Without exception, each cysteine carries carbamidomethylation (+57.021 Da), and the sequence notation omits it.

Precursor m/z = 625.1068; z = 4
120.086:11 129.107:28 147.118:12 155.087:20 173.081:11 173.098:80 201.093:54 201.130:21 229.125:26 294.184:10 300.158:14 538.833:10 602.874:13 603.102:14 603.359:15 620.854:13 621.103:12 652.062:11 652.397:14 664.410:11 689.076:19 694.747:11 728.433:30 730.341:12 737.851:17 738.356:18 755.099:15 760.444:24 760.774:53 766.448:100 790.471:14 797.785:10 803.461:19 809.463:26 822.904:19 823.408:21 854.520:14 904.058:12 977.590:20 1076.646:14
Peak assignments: 294.184 = y2, 664.410 = y5, 538.833 = y9 2+, 602.874 = y10 2+, 790.471 = y13 2+, 854.520 = y14 2+, 904.058 = y15 2+, 977.590 = y16 2+, 652.062 = y16 3+, 694.747 = y17 3+, 728.433 = y18 3+, 766.448 = y19 3+, 809.463 = y20 3+, 620.854 = parent-NH3 4+, 621.103 = parent-NH3 4+ isotope, 652.397 = y16 3+ isotope
Peptide call: AENTQFVKDFLKGNIKKELFK
Confidence: 99%
Mods: none; Monoisotopic mass: 2496.3740 Da; Mass error: +9.6 ppm; Source protein: Heme oxygenase 2 (HMOX2, P30519); Order taken from the database: D9-L11, G13-K16, K17-L19, F20-K21

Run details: The biological material was derived from Homo sapiens. The digest was prepared with trypsin. The experiment used HCD for fragmentation.